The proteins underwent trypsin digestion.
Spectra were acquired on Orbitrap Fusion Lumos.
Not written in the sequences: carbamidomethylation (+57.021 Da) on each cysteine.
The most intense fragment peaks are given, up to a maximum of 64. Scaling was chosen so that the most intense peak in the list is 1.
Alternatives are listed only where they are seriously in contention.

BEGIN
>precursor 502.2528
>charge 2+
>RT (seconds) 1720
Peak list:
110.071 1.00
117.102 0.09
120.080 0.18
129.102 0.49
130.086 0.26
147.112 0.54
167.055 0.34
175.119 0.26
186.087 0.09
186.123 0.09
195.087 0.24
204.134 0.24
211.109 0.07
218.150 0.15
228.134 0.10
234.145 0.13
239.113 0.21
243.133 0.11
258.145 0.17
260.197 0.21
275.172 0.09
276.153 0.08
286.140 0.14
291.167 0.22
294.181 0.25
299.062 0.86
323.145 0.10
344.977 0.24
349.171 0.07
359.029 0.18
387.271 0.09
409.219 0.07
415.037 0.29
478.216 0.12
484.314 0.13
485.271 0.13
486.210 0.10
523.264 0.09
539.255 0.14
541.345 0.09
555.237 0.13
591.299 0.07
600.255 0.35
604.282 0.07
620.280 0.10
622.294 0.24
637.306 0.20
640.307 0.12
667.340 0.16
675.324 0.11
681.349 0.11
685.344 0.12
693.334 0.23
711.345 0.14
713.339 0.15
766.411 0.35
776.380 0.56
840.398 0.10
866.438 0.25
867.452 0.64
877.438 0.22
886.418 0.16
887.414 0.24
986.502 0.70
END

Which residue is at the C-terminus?
It is lysine (K).

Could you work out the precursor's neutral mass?
It is 1002.491 Da, since (m/z − 1.00728) × 2 gives that value.

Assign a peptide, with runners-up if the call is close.
HGQYNLSGK
Probability: 99%
Competing matches: nothing close

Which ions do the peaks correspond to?
H immonium (110.071) | y1-H2O (129.102) | y1-NH3 (130.086) | y1 (147.112) | y2-H2O (186.123) | b2 (195.087) | y2 (204.134) | internal-LSG (258.145) | y3 (291.167) | b3 (323.145) | b4 (486.210) | b5 (600.255) | y6 (681.349) | a6 (685.344) | b6 (713.339) | y8 (866.438)
Another precursor seems to contribute: HTVSNTAFK (2+), giving b2 (239.113) | y2 (294.181) | b5 (539.255) | b6 (640.307) | y6 (667.340) | b7 (711.345) | y7 (766.411) | y8 (867.452)